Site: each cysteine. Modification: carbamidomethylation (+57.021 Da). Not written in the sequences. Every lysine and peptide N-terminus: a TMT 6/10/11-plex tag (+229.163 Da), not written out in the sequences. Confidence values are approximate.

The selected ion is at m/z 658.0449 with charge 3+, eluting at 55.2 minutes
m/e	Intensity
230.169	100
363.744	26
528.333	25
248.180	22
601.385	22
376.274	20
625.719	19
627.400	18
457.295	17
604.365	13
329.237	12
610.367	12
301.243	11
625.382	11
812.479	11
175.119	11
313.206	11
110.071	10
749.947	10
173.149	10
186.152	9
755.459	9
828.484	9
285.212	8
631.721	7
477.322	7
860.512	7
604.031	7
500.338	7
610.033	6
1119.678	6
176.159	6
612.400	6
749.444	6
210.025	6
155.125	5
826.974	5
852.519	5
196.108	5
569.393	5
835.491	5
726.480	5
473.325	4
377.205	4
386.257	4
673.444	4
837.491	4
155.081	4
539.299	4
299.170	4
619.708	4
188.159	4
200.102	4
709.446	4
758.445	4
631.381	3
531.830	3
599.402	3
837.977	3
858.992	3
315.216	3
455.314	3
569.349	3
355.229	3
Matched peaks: y1 (175.12) | tag ion (230.17) | int QAV (299.17) | a1 (301.24) | y3^2 (315.22) | b1 (329.24) | y4-17^2 (355.23) | y4^2 (363.74) | b2 (457.30) | a3 (500.34) | b3 (528.33) | y8-98^2 (531.83) | a4 (599.40) | y3-17 (612.40) | precursor-98^3 (625.38) | precursor-98^3 iso1 (625.72) | b4 (627.40) | y4-17 (709.45) | y4 (726.48) | b5 (755.46) | b6 (812.48) | y6-98 (852.52) | y9-98 (1119.68)
Peptide: VQAVQGPLGS[Phospho]PPKR
Reliability: 0.99
Modified residues: phosphorylation on S10; Formula: C79[13C]8H149N22[15N]2O25P; Precursor mass error: +2.9 ppm; Intensity explained: 52%; Species: Homo sapiens; Observed mass: 1971.113 Da; Order not fixed by the main ion series: P7-S10, P12-K13

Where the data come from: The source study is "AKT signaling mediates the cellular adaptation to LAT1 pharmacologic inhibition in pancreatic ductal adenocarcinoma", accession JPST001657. The sample comes from Homo sapiens. Proteins were digested with trypsin. Analysis was carried out on Q Exactive.